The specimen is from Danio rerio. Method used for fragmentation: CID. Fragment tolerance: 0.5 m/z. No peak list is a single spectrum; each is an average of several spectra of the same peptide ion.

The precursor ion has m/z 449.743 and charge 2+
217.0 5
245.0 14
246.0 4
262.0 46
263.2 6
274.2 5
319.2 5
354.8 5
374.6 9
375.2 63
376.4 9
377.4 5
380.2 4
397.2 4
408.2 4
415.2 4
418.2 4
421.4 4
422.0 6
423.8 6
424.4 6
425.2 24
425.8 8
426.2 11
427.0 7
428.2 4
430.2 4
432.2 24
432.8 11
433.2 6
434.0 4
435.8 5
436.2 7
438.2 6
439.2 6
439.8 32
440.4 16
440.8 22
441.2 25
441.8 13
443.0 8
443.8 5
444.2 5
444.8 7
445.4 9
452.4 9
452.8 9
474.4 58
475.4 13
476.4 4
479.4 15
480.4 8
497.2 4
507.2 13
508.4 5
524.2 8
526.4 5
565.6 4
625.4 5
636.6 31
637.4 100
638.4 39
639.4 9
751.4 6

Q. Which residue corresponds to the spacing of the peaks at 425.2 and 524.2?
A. Subtraction gives 99.0, which matches the residue mass of valine (V) (99.1).

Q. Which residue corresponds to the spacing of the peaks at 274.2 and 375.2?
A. The spacing of 101.0 matches threonine (T), whose residue mass is 101.0.

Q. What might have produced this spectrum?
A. FNYVTVR
Est. probability: 98%

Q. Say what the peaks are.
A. {"274.2": "y2 +VR", "375.2": "y3 +T", "474.4": "y4 +V", "637.4": "y5 +Y", "751.4": "y6 +N", "262.0": "b2 +FN", "425.2": "b3 +Y", "524.2": "b4 +V", "625.4": "b5 +T", "245.0": "b2-NH3", "408.2": "b3-NH3", "507.2": "b4-NH3", "397.2": "a3", "475.4": "y4 isotope", "508.4": "b4-NH3 isotope", "638.4": "y5 isotope"}

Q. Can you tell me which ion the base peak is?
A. m/z 637.4 is identified as y5, representing the last 5 residues (YVTVR), charge 1+.

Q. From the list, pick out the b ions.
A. b2, b3, b4 and b5.